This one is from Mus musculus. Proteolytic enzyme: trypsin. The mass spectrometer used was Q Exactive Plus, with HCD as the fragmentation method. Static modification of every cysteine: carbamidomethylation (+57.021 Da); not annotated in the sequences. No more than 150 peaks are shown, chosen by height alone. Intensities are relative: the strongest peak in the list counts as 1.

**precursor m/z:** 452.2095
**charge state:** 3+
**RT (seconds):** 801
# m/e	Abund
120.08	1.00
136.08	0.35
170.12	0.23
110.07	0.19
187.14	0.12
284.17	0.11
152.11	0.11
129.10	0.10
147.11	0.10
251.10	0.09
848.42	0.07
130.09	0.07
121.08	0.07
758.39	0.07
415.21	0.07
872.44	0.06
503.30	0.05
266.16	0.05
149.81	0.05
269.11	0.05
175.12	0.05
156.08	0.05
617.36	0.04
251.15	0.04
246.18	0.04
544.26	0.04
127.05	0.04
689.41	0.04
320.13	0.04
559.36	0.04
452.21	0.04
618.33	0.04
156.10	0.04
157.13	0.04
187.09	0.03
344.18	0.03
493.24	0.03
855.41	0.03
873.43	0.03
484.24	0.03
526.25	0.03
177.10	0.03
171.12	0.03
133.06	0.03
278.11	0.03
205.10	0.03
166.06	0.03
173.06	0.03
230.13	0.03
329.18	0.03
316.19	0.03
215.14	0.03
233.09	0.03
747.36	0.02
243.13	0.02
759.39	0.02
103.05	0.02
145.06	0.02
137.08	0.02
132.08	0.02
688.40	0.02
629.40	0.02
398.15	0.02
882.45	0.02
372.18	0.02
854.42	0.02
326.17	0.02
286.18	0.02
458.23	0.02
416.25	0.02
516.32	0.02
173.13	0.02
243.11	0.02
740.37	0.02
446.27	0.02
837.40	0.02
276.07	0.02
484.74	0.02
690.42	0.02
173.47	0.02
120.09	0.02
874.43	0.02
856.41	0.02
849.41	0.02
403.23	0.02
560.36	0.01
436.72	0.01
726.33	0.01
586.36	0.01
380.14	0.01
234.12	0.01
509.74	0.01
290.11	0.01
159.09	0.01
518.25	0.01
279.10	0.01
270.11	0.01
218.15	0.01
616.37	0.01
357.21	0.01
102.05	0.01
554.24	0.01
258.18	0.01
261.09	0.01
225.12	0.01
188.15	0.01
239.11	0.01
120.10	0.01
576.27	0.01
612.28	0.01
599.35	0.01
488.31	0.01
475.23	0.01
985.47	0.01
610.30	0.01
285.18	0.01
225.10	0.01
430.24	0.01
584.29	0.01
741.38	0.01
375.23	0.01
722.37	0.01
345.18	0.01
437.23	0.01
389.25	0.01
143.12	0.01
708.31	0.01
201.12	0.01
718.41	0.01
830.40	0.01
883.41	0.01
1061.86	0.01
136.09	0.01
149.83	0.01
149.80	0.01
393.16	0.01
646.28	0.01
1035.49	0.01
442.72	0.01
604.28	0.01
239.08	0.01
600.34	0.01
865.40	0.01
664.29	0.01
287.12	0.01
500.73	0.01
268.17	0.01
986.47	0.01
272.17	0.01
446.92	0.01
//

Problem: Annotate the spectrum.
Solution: 147.11 is y1; 284.17 is y2; 415.21 is y3; 544.26 is y4; 758.39 is y5; 872.44 is y6; 436.72 is y6 2+; 1035.49 is y7; 518.25 is y7 2+; 604.28 is y9 2+; 205.10 is b2; 320.13 is b3; 129.10 is y1-H2O; 130.09 is y1-NH3; 266.16 is y2-H2O; 526.25 is y4-H2O; 740.37 is y5-H2O; 854.42 is y6-H2O; 855.41 is y6-NH3; 509.74 is y7-NH3 2+; 187.09 is b2-H2O; 177.10 is a2; 145.06 is internal GD-CO; 173.06 is internal GD; 251.10 is internal DY-CO; 269.11 is internal MH; 278.11 is internal YN; 279.10 is internal DY; 316.19 is internal K(hib)E-CO; 326.17 is internal K(hib)E-H2O; 329.18 is internal NK(hib); 344.18 is internal K(hib)E; 380.14 is internal EMH-H2O; 398.15 is internal EMH; 458.23 is internal NK(hib)E; 612.28 is internal K(hib)EMH; 102.05 is imm(E); 110.07 is imm(H); 120.08 is imm(F); 136.08 is imm(Y); 121.08 is imm(F) isotope; 137.08 is imm(Y) isotope; 270.11 is internal MH isotope; 285.18 is y2 isotope; 741.38 is y5-H2O isotope; 759.39 is y5 isotope; 856.41 is y6-NH3 isotope

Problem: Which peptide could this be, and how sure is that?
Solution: FGDYNK(hib)EMHK [90%]

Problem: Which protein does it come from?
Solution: Ezrin (Ezr, P26040), residues 134 to 143.

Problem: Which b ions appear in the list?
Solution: b2 and b3.